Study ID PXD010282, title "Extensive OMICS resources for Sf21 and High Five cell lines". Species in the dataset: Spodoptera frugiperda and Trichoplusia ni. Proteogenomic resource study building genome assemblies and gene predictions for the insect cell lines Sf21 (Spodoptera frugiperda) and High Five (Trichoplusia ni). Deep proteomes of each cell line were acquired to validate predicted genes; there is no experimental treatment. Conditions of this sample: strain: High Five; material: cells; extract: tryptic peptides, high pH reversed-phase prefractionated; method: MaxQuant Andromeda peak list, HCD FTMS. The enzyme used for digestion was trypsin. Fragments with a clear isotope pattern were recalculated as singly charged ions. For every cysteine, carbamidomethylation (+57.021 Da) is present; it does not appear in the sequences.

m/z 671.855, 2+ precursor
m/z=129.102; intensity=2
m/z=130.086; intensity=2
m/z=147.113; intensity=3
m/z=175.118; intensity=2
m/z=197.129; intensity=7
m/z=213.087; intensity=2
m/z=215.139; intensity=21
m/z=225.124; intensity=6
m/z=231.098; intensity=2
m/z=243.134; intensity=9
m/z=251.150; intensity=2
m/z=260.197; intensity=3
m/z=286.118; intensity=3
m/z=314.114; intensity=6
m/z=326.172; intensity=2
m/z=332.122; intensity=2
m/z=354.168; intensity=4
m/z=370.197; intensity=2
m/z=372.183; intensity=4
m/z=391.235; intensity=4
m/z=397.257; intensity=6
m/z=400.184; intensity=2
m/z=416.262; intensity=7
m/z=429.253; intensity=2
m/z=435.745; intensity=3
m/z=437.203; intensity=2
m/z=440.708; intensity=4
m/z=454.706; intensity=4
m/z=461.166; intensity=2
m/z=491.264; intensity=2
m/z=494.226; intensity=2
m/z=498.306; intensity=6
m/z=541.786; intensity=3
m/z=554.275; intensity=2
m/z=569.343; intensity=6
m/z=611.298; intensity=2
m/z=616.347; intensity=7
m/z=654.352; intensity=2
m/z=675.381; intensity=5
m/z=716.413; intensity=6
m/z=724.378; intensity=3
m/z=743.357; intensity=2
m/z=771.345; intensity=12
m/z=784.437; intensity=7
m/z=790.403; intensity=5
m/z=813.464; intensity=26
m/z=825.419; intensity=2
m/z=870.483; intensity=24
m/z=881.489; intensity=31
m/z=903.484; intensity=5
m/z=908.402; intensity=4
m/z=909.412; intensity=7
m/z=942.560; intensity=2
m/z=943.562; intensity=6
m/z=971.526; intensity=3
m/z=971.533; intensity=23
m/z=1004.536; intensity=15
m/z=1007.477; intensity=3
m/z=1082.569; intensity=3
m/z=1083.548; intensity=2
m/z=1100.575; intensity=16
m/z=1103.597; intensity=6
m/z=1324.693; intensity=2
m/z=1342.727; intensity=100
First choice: ELETGPFATHLK (confidence 0.99)
Modified residues: none | Molecular formula: C61H95N15O19 | Theoretical neutral mass: 1341.6929 Da | Organism: Trichoplusia ni | Residues whose order the peaks leave open: E1-L2
Peak identities: 147.113 is y1, 260.197 is y2, 397.257 is y3, 498.306 is y4, 569.343 is y5, 716.413 is y6, 813.464 is y7, 870.483 is y8, 435.745 is y8^2, 971.533 is y9, 1100.575 is y10, 243.134 is b2, 129.102 is y1-H2O, 130.086 is y1-NH3, 1082.569 is y10-H2O, 1083.548 is y10-NH3, 541.786 is y10-H2O^2, 225.124 is b2-H2O, 354.168 is b3-H2O, 215.139 is a2, 554.275 is PFATH internal